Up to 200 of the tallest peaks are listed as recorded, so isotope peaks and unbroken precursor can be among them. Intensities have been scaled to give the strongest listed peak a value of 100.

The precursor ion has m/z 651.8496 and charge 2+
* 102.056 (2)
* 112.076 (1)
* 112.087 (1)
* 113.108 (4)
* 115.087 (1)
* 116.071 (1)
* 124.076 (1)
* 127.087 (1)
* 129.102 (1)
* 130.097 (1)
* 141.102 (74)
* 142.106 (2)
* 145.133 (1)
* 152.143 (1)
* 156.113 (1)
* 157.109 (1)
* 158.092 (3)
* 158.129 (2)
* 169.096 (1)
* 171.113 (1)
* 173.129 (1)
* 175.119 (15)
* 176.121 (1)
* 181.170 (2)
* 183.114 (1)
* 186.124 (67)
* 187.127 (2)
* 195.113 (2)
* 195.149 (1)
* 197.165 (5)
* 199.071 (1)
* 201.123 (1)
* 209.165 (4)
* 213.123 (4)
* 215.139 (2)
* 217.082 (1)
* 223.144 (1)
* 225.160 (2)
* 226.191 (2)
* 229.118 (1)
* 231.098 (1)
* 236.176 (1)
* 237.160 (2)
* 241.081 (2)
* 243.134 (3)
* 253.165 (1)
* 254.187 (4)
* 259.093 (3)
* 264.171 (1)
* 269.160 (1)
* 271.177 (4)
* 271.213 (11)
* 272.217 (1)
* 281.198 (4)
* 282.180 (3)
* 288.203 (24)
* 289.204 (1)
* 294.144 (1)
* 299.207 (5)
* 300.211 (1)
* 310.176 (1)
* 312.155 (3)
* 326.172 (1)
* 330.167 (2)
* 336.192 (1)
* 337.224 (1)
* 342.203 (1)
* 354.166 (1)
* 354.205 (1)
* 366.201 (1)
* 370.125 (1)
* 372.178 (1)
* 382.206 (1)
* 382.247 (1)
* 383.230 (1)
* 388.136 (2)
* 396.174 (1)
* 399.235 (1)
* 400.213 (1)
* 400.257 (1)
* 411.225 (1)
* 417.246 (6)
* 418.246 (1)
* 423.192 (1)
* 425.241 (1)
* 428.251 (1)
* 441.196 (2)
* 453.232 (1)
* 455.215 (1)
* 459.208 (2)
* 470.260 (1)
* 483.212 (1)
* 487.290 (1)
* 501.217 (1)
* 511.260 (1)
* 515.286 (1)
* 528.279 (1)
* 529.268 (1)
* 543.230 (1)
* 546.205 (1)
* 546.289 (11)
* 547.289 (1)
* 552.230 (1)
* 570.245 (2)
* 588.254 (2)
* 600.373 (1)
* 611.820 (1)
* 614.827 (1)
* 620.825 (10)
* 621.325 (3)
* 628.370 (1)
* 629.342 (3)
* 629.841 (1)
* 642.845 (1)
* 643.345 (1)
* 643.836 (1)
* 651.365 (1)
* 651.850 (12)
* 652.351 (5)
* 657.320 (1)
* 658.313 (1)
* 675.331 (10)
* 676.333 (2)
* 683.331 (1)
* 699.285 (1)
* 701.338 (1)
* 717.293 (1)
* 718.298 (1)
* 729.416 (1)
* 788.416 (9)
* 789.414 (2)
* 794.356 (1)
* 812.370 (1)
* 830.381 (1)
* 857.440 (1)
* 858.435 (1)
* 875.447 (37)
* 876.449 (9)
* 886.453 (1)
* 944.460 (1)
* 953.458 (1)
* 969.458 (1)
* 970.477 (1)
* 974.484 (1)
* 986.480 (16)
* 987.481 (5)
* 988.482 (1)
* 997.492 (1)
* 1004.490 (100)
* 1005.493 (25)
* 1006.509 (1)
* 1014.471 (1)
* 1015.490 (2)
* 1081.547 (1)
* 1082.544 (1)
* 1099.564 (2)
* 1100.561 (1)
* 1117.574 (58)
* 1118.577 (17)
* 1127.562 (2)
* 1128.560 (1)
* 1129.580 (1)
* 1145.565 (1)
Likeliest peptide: [Carbamidomethyl]-KIESLEEEIR
Confidence: 0.80
Not ruled out: K[Carbamidomethyl]IESLEEEIR (0.05)
From protein: Glial fibrillary acidic protein (GFAP, P14136) | Protein positions: 189-198 | Protein's organism: Homo sapiens
Fragment matches (best match): 1004.490 is y8; 186.124 is b1; 1117.574 is y9; 875.447 is y7; 1005.493 is y8 M+1; 288.203 is y2; 1118.577 is y9 M+1; 986.480 is y8-H2O; 175.119 is y1; 651.850 is precursor++; 271.213 is a2; 546.289 is y4; 675.331 is y5; 788.416 is y6; 876.449 is y7 M+1; 417.246 is y3; 299.207 is b2; 987.481 is y8-H2O M+1; 652.351 is precursor++ M+1; 281.198 is b2-H2O; 271.177 is y2-NH3; 259.093 is internal-EE; 282.180 is b2-NH3; 243.134 is internal-IE; 158.092 is y1-NH3; 312.155 is internal-IES-H2O; 330.167 is internal-IES; 187.127 is b1 M+1; 388.136 is internal-EEE; 1099.564 is y9-H2O; 102.056 is Imm-E; 459.208 is internal-ESLE; 789.414 is y6 M+1; 241.081 is internal-EE-H2O; 1015.490 is b8; 676.333 is y5 M+1; 215.139 is internal-IE-CO; 158.129 is a1; 547.289 is y4 M+1; 289.204 is y2 M+1; 857.440 is y7-H2O; 372.178 is internal-LEE; 370.125 is internal-EEE-H2O; 501.217 is internal-LEEE; 173.129 is internal-SL-CO; 657.320 is y5-H2O; 400.257 is a3; 428.251 is b3; 411.225 is b3-NH3; 201.123 is internal-SL; 1100.561 is y9-H2O M+1; 112.087 is Imm-R-NH3; 528.279 is y4-H2O; 628.370 is b5; 199.071 is internal-ES-H2O; 272.217 is a2 M+1; 642.845 is precursor-H2O++; 300.211 is b2 M+1; 217.082 is internal-ES; 886.453 is b7; 231.098 is internal-EE-CO; 354.166 is internal-LEE-H2O; 988.482 is y8-H2O M+2; 600.373 is a5; 487.290 is a4; 399.235 is y3-H2O; 418.246 is y3 M+1; 997.492 is b8-H2O; 157.109 is y1-H2O; 515.286 is b4; 176.121 is y1 M+1; 183.114 is internal-SL-H2O

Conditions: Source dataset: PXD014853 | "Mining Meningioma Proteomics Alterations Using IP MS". Source organism: Homo sapiens. Enzyme: trypsin. Instrument = Q Exactive; fragmentation = HCD.